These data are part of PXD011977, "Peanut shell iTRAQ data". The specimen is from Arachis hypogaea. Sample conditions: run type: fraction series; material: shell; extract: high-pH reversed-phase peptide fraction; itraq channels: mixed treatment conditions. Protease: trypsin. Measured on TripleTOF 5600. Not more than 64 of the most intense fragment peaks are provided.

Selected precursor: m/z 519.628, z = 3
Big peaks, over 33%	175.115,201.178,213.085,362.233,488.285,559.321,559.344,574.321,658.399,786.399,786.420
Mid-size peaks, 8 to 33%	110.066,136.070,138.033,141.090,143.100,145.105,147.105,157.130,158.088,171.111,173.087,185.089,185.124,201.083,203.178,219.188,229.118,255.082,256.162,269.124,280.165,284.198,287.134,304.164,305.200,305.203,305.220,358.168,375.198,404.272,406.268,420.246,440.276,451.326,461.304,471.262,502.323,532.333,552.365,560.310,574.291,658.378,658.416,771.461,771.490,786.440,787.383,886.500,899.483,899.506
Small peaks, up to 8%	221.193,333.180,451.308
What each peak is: y2 (304.16) | y3 (375.20) | y4 (488.29) | y5 (559.32) | y5++ (280.17) | y6 (658.40) | y7 (771.46) | y8 (886.50) | b1 (362.23) | b3 (574.32) | b5 (786.40) | b6 (899.48) | y2-NH3 (287.13) | y3-NH3 (358.17) | y4-NH3 (471.26) | int LVA (284.20)
Proposed sequence: (+304.21)-GPDPDLVAIAER - 99%
Formula: C61[13C]7H113N18[15N]O22
Theoretical neutral mass: 1555.8513 Da
Explained intensity: 41%
Backbone bonds with an ion: 9 of 11
Protein's organism: Arachis hypogaea
Measured neutral mass: 1555.862 Da